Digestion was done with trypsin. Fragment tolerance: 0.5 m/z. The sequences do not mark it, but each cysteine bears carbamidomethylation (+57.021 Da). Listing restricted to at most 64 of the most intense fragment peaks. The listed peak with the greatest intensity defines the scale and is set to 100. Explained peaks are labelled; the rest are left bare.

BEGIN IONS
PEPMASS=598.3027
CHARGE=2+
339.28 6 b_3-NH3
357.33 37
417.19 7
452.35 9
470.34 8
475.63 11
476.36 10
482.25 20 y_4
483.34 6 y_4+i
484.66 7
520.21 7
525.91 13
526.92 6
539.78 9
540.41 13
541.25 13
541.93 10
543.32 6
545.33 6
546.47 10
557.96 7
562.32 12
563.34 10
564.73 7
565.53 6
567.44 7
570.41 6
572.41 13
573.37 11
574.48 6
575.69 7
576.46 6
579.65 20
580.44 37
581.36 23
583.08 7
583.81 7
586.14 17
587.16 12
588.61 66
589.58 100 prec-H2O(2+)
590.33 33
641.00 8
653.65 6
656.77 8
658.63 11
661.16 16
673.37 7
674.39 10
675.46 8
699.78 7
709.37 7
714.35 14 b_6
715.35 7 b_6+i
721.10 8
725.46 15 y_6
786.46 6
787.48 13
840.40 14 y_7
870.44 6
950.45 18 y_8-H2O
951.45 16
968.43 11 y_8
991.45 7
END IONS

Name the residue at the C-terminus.
K = lysine.

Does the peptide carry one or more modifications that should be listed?
No modification to report.

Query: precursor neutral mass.
A neutral mass of 1194.591 Da follows from (m/z − 1.00728) × 2.

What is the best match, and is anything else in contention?
NLQDKDTFSK
Match probability: 99%
Other candidates: -